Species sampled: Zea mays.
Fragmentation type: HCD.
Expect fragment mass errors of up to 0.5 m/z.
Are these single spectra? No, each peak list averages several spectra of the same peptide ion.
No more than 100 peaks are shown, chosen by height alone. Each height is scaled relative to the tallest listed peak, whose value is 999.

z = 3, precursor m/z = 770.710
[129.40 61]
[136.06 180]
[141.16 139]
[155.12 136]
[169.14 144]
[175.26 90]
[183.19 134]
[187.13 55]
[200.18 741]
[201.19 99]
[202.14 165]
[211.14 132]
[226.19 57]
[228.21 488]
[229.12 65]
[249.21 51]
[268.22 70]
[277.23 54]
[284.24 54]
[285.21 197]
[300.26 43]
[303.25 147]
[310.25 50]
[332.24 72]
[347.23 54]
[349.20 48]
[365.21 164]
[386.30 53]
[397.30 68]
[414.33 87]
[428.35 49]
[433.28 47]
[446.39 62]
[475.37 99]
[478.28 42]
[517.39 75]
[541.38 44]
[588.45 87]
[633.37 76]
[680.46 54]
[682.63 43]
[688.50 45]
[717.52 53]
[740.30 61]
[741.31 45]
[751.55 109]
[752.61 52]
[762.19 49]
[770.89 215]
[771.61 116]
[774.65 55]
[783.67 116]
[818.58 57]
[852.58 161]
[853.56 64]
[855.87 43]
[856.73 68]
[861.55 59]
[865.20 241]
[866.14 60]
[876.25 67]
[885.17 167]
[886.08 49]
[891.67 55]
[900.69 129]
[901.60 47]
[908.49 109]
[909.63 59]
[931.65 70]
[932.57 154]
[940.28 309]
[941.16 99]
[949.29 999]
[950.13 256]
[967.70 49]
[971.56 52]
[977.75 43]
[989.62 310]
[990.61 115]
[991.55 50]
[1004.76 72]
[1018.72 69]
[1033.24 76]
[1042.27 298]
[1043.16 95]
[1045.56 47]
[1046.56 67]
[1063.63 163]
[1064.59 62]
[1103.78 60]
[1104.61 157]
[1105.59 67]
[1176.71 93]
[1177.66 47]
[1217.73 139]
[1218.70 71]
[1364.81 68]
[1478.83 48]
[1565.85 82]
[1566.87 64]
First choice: NLGEPAYSNFLDHTYLGDRK, very strong
Modifications: none; Elemental formula: C103H152N28O33; Intensity explained: 53%; Cleavages seen: 16 of 19; Order not shown by the fragments: N1-L2, G17-D18, R19-K20
Fragment ions: 136.06 is imm Y, 200.18 is a2+, 211.14 is b2-NH3+, 228.21 is b2+, 268.22 is b3-NH3+, 285.21 is b3+, 303.25 is y2+, 386.30 is a4+, 397.30 is b4-NH3+, 414.33 is b4+, 475.37 is y4+, 588.45 is y5+, 751.55 is y6+, 752.61 is y6+ M+1, 783.67 is y13++, 852.58 is y7+, 853.56 is y7+ M+1, 865.20 is y14++, 900.69 is y15++, 940.28 is y16-H2O++, 949.29 is y16++, 971.56 is y8-H2O+, 989.62 is y8+, 990.61 is y8+ M+1, 1042.27 is y18++, 1104.61 is y9+, 1105.59 is y9+ M+1, 1217.73 is y10+, 1218.70 is y10+ M+1, 1364.81 is y11+, 1478.83 is y12+, 1565.85 is y13+, 1566.87 is y13+ M+1